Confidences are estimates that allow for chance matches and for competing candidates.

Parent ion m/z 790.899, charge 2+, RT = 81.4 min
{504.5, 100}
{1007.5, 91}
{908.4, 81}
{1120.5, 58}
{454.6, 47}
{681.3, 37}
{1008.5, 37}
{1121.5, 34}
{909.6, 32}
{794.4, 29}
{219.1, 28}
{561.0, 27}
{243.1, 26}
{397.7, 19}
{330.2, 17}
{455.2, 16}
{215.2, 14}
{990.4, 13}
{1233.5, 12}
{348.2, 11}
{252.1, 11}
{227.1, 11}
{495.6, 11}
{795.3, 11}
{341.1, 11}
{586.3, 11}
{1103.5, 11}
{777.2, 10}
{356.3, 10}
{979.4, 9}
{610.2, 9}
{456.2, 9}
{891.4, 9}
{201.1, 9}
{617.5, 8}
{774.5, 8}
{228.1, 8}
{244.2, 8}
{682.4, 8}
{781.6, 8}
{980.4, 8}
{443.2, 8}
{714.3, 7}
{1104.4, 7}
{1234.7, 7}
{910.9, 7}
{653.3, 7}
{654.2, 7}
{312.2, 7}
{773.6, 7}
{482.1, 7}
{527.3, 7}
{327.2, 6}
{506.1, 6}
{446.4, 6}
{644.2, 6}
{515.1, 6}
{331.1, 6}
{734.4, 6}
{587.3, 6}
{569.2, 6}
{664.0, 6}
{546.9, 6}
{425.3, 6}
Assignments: {"219.1": "y2", "348.2": "y3", "252.1": "b2", "610.2": "b6", "681.3": "b7", "341.1": "b7(2+)", "794.4": "b8", "397.7": "b8(2+)", "908.4": "b9", "454.6": "b9(2+)", "1007.5": "b10", "504.5": "b10(2+)", "1120.5": "b11", "561.0": "b11(2+)", "1233.5": "b12", "617.5": "b12(2+)", "201.1": "y2-18", "330.2": "y3-18", "443.2": "y4-18", "891.4": "b9-17", "990.4": "b10-17", "1103.5": "b11-17", "653.3": "a7", "682.4": "b7 M+1", "795.3": "b8 M+1", "909.6": "b9 M+1", "1008.5": "b10 M+1", "1104.4": "b11-17 M+1", "1121.5": "b11 M+1", "1234.7": "b12 M+1"}
Putative peptide: NHGGEDAINVIIESL [99%]
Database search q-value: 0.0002; Neutral mass: 1579.783 Da

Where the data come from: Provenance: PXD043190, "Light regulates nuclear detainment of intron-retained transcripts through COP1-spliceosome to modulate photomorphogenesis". The sample material stems from Arabidopsis thaliana. Proteins were digested with trypsin. The mass spectrometer used was Orbitrap Fusion, with HCD as the fragmentation method. MS2 resolution: low (0.5 m/z tolerance).